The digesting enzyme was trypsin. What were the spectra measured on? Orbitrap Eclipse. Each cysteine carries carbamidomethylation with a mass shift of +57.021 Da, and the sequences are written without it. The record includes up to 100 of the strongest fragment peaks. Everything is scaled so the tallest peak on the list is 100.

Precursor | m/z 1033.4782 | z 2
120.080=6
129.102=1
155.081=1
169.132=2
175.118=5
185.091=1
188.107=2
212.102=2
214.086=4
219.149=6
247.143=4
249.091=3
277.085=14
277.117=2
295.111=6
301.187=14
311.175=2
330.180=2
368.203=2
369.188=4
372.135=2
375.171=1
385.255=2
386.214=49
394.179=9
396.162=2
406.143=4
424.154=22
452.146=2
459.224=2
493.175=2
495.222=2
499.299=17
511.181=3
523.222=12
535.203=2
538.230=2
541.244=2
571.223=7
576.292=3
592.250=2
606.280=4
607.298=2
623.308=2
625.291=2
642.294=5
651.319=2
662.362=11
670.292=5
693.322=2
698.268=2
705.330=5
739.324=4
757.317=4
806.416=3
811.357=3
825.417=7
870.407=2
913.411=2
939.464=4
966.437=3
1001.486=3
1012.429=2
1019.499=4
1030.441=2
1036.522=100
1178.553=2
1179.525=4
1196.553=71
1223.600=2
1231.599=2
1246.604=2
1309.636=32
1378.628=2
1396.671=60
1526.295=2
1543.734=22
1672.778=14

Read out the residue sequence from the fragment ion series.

The precursor m/z of 1033.4782 at charge 2+ translates to a neutral mass of 2064.942 Da.

For the y series, read from the C-terminus and start from water plus a proton (19.018):
y1 175.118: +156.100 = R
y3 386.214: +211.096 = possibly N + P
y4 499.299: +113.085 = L/I
y5 662.362: +163.063 = Y
y7 939.464: +277.102 = possibly N + Y
y8 1036.522: +97.058 = P
y9 1196.553: +160.031 = C(+57.02)
y10 1309.636: +113.083 = L/I
y11 1396.671: +87.035 = S
y12 1543.734: +147.063 = F
y13 1672.778: +129.044 = E
The last y ion falls 393.17 short of MH+, which corresponds to an unassigned stretch

Beginning at a proton (1.007), read the b ions from the N-terminus:
b2 247.143: +246.136 = possibly F + V
b3 394.179: +147.036 = M(+15.99)
b4 523.222: +129.043 = E
b5 670.292: +147.070 = F
b6 757.317: +87.025 = S
b7 870.407: +113.090 = L/I
b8 1030.441: +160.034 = C(+57.02)

Putting the steps together: (246.136 Da)M(ox)EFSLCP(277.102 Da)YL(211.096 Da)R. This is not a full sequence. Leu and Ile weigh the same, so both are written L.

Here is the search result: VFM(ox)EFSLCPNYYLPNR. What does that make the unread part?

246.136: VF, 246.137 by calculation
277.102: NY, 277.106 by calculation
211.096: PN, 211.096 by calculation
Whole peptide: calculated 2064.944 Da, measured 2064.942.

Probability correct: 99%
Peak identities:
175.12 → y1
386.21 → y3
499.30 → y4
662.36 → y5
939.46 → y7
1036.52 → y8
1196.55 → y9
1309.64 → y10
1396.67 → y11
1543.73 → y12
1672.78 → y13
247.14 → b2
394.18 → b3
523.22 → b4
670.29 → b5
757.32 → b6
870.41 → b7
1030.44 → b8
368.20 → y3-H2O
369.19 → y3-NH3
1019.50 → y8-NH3
1179.53 → y9-NH3
330.18 → b3-CH4SO
459.22 → b4-CH4SO
693.32 → b6-CH4SO
966.44 → b8-CH4SO
1012.43 → b8-H2O
219.15 → a2
642.29 → a5
1001.49 → prec-CH4SO 2+
212.10 → int. PN
249.09 → int. M(ox)E-CO
277.09 → int. M(ox)E
277.12 → int. EF
295.11 → int. FM(ox)
372.14 → int. CPN
406.14 → int. FM(ox)E-H2O
424.15 → int. FM(ox)E
538.23 → int. PNYY
571.22 → int. FM(ox)EF
120.08 → immonium F